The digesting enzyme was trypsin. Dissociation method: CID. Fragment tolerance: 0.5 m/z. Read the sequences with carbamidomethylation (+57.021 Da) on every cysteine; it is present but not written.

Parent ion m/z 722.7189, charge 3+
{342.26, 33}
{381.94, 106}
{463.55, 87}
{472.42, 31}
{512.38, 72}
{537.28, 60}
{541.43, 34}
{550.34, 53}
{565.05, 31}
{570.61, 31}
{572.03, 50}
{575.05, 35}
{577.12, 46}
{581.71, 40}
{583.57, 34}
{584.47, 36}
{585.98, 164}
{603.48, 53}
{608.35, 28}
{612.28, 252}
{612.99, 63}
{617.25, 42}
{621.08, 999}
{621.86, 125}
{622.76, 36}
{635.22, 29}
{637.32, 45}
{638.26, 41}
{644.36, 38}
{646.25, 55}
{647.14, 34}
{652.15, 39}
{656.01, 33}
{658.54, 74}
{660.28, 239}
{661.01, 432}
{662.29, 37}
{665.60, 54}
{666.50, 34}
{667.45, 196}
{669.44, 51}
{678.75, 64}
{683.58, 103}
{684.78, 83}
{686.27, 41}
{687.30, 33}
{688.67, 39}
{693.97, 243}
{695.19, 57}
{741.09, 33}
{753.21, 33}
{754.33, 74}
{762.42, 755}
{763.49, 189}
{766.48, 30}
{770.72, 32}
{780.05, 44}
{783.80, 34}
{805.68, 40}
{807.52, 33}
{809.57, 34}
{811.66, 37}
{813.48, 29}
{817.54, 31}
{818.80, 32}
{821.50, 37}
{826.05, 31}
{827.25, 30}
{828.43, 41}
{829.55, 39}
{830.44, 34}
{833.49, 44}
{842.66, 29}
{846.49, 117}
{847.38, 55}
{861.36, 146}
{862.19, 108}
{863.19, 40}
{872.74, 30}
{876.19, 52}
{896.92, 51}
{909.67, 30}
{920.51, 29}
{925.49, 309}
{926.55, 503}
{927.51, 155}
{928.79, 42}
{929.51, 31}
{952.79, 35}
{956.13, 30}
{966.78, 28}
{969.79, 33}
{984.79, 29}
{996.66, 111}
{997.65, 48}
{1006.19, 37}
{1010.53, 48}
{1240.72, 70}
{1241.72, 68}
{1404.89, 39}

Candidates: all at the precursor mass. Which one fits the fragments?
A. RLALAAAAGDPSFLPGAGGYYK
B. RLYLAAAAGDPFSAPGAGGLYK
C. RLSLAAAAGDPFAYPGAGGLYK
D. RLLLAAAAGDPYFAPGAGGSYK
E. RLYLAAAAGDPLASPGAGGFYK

C, peptide RLSLAAAAGDPFAYPGAGGLYK. Matching the b and y ions to the spectrum gives 13 for A, 17 for B, 27 for C, 9 for D and 9 for E.

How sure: very strong
Peak identities: y5 (537.28), y6 +A (608.35), y8 +PG (762.42), y8^2 (381.94), y9 +Y (925.49), y10 +A (996.66), y12 +PF (1240.72), y12^2 (621.08), b5 (541.43), b7 +AA (683.58), b10 +AGD (926.55), b12^2 +PF (585.98), b14 +AY (1404.89), b14-H2O^2 (693.97), y9^2 or b10^2 (463.55), b6 or b13-H2O^2 (612.28), y8 13C (763.49), b10 13C (927.51), y10 13C (997.65)